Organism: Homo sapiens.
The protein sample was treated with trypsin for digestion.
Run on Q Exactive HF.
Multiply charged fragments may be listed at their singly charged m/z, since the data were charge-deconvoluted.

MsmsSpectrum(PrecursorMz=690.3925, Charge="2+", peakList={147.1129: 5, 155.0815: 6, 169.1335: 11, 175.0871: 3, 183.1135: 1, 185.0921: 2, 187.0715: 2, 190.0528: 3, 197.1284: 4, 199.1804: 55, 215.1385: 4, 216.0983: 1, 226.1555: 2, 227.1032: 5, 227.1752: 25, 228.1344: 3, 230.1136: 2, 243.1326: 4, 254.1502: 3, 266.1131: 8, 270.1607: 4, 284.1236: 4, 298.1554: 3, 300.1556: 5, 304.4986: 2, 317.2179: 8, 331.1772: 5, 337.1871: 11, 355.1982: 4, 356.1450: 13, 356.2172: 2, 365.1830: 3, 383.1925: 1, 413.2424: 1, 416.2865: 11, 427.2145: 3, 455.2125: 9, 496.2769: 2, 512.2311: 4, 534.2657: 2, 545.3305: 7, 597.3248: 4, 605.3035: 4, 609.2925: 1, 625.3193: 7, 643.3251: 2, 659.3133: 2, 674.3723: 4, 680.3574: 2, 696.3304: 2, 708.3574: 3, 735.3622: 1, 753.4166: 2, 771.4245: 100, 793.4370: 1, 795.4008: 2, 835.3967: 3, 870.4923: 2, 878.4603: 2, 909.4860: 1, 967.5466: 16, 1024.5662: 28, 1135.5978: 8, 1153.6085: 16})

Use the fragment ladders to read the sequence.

Precursor record: m/z 690.3925 | charge 2+ | neutral mass 1378.770 Da.

From the C-terminus, the y series, with water plus one proton (19.018) as its origin:
y1 147.1129: +128.0951 = K
y3 317.2179: +170.1050 = a gap consistent with A + V, or G + L/I
y4 416.2865: +99.0686 = V
y5 545.3305: +129.0440 = E
y6 674.3723: +129.0418 = E
y7 771.4245: +97.0522 = P
y8 870.4923: +99.0678 = V
y9 967.5466: +97.0543 = P
y10 1024.5662: +57.0196 = G
y11 1153.6085: +129.0423 = E
The last y ion falls 226.17 short of MH+, which corresponds to tentatively L/I + L/I

b series, read from the N-terminus, starting from a proton (1.007):
b2 227.1752: +226.1679 = tentatively L/I + L/I
b3 356.2172: +129.0420 = E
b4 413.2424: +57.0252 = G

So far the sequence reads [226.1679]EGPVPEEV[170.1050]K, with masses in place of the unread parts.

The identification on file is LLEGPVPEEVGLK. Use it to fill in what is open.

- LL: calculated 226.168, observed 226.1679
- GL: calculated 170.106, observed 170.1050
Calculated mass 1378.771 Da; observed 1378.770 Da.

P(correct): 99%
Matched peaks: y1 = 147.11 | int(GP) = 155.08 | int(PV-CO) = 169.13 | int(EG) = 187.07 | int(PV) = 197.13 | a2 = 199.18 | int(LE-CO) = 215.14 | int(PE) = 227.10 | b2 = 227.18 | int(LE) = 243.13 | int(GPV) = 254.15 | int(EGP-H2O) = 266.11 | int(EGP) = 284.12 | int(LEG) = 300.16 | y3 = 317.22 | int(PEE) = 356.15 | b3 = 356.22 | int(EGPV) = 383.19 | b4 = 413.24 | y4 = 416.29 | int(VPEE) = 455.21 | int(PEEVG) = 512.23 | y5 = 545.33 | int(PEEVGL) = 625.32 | y6 = 674.37 | y7-H2O = 753.42 | y7 = 771.42 | y8 = 870.49 | y9 = 967.55 | y10 = 1024.57 | y11-H2O = 1135.60 | y11 = 1153.61